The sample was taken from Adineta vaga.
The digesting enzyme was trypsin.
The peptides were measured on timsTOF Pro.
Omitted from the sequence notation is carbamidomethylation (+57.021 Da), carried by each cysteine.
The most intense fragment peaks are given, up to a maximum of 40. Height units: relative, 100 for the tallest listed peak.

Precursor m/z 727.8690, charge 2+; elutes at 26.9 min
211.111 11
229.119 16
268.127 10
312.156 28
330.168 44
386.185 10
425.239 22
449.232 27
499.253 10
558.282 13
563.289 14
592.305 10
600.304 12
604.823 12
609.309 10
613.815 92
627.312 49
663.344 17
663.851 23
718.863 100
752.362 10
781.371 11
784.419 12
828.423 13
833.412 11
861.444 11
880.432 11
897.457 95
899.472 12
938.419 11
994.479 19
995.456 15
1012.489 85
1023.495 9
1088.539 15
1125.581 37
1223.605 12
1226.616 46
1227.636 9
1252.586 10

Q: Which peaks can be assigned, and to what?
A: y5 (627.312); y7 (897.457); y7 2+ (449.232); y8 (1012.489); y9 (1125.581); y9 2+ (563.289); y10 (1226.616); y10 2+ (613.815); y11 2+ (663.344); b2 (229.119); b3 (330.168); b5 (558.282); b7 (828.423); b9 (1088.539); y7-NH3 (880.432); y8-H2O (994.479); y8-NH3 (995.456); b2-H2O (211.111); b3-H2O (312.156); b4-H2O (425.239); precursor-H2O 2+ (718.863); y11 2+ M+1 (663.851)

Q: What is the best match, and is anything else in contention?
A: {"EVTIDNRPYYGK": "99%"}